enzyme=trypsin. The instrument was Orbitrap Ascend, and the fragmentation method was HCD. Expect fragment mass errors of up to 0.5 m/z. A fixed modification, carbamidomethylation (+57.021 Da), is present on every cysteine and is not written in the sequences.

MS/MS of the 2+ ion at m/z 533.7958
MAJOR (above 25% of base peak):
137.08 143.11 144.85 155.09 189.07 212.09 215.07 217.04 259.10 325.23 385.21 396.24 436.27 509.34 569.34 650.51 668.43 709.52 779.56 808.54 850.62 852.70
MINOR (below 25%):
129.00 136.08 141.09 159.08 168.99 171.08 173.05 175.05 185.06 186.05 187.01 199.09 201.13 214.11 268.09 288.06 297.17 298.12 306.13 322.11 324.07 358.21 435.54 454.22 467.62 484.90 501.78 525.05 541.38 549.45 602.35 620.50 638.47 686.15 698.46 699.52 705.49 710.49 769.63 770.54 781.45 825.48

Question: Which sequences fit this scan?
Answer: TDAETLPALK[Label:13C(6)15N(2)]
Certainty: 0.99

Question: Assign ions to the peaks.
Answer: [(137.08, "y1-H2O"), (155.09, "y1"), (189.07, "a2"), (199.09, "b2-H2O"), (217.04, "b2"), (268.09, "y2"), (288.06, "b3"), (436.27, "y4"), (525.05, "precursor-H2O++"), (549.45, "y5"), (650.51, "y6"), (779.56, "y7"), (781.45, "b8-H2O"), (850.62, "y8")]